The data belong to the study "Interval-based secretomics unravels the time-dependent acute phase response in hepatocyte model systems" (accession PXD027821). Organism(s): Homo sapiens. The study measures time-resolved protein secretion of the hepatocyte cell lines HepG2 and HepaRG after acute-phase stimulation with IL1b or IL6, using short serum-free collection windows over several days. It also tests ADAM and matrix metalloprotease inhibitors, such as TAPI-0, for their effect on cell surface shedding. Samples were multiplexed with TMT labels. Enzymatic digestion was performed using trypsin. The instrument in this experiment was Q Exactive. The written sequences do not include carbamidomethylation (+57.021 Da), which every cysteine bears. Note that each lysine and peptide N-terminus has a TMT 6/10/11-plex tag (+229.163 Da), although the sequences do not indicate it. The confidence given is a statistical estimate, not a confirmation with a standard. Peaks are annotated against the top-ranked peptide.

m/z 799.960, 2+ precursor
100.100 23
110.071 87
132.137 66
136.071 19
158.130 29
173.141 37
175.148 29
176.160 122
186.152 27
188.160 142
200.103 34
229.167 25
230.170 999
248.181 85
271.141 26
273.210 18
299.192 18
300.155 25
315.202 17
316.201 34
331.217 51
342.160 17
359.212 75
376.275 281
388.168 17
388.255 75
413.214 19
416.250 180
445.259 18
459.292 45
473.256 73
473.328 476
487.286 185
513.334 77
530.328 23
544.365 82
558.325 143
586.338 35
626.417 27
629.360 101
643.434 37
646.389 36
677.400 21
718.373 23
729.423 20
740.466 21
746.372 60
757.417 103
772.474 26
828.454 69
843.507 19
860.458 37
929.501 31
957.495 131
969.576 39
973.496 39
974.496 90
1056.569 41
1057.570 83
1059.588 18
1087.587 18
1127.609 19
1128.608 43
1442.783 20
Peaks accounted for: y1 at 376.28 | y2 at 513.33 | y3 at 626.42 | y4 at 740.47 | b1 at 359.21 | b2 at 473.26 | b3 at 586.34 | b4 at 746.37 | b6 at 973.50 | a1 at 331.22 | a2 at 445.26 | a4 at 718.37 | imm. H at 110.07 | tag ion at 230.17
Potential peptides:
1. ENLCLNLHK, probability 99%
Modifications: only the fixed ones
Molecular formula: C64[13C]8H121N17[15N]2O19S
Theoretical neutral mass: 1597.9016 Da
Share of listed intensity explained: 38%
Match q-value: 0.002
Source protein: Apolipoprotein B-100 (APOB, P04114)
Residues: 4350-4358
Species: Homo sapiens
Neutral mass: 1597.905 Da
Order not fixed by the main ion series: none